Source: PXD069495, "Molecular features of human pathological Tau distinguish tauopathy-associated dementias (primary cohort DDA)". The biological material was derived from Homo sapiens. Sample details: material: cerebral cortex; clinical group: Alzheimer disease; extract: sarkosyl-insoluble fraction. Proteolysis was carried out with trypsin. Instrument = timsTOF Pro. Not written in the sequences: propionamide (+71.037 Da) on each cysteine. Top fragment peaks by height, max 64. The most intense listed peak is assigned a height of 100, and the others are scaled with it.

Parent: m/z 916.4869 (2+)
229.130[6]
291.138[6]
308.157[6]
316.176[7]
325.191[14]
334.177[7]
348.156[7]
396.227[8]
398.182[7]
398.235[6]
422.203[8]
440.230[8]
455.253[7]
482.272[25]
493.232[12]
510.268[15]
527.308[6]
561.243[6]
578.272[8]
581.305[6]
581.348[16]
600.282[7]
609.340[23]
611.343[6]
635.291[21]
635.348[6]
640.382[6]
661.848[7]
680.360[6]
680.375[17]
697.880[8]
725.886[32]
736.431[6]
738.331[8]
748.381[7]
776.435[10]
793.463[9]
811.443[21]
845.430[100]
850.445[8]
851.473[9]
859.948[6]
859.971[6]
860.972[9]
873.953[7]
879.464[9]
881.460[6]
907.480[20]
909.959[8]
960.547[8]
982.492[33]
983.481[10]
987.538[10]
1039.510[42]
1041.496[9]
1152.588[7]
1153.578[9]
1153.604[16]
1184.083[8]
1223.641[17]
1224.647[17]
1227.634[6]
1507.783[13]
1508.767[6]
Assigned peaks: 578.272 y5; 635.291 y6; 748.381 y7; 845.430 y8; 982.492 y9; 1039.510 y10; 1152.588 y11; 1223.641 y12; 661.848 y13 2+; 725.886 y15 2+; 1507.783 y16; 325.191 b3; 510.268 b6; 609.340 b7; 680.375 b8; 793.463 b9; 987.538 b11; 229.130 y2-NH3; 561.243 y5-NH3; 850.445 y18-H2O 2+; 308.157 b3-NH3; 422.203 b5-NH3; 776.435 b9-NH3; 482.272 a6; 907.480 precursor-H2O 2+; 396.227 internal-PLGGA; 600.282 internal-PLGCTG; 1224.647 y12 13C
Candidate sequences:
- NPLGGAVALGHPLGCTGAR (prob. 0.99)
Modifications: only the fixed ones; Calculated mass: 1830.9523 Da; Precursor mass error: +3.8 ppm; Explained intensity: 63%; Bond coverage: 11 of 18; Source protein: 3-ketoacyl-CoA thiolase, peroxisomal (ACAA1, P09110); Protein positions: 367-385; Species: Homo sapiens; Specificity: one end was not made by the enzyme; Order not shown by the fragments: N1-L3, G5-A6, C15-R19